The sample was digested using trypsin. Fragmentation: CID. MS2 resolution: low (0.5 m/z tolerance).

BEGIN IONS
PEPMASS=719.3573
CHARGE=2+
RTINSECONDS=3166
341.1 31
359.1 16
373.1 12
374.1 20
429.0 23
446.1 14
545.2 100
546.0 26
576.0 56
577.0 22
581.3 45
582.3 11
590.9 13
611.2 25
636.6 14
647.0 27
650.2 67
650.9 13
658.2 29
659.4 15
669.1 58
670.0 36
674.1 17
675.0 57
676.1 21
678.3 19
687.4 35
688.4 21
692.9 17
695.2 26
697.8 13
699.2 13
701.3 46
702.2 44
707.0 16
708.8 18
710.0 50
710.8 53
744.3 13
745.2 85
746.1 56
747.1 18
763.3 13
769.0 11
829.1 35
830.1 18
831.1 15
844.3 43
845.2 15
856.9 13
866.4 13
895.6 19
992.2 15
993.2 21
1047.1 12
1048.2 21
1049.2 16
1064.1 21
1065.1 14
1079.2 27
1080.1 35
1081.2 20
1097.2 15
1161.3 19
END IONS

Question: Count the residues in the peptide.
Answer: Residue count: 13.

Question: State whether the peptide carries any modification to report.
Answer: Yes, the following: oxidation on M2 and oxidation on M5.

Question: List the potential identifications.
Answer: {"EM(ox)IGM(ox)VSIGDVVR": "99%"}

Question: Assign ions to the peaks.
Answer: 373.1 (y3), 545.2 (y5), 658.2 (y6), 745.2 (y7), 844.3 (y8), 581.3 (y11^2+), 429.0 (b4-H2O), 576.0 (b5-H2O), 710.0 (parent-H2O^2+), 546.0 (y5 isotope), 577.0 (b5-H2O isotope), 659.4 (y6 isotope), 845.2 (y8 isotope)

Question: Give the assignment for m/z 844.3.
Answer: What appears at m/z 844.3 is y8, namely the last 8 residues (VSIGDVVR), charge 1+.

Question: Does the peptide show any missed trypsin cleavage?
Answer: No, none.

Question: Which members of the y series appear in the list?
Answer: y3, y5, y6, y7, y8 and y11.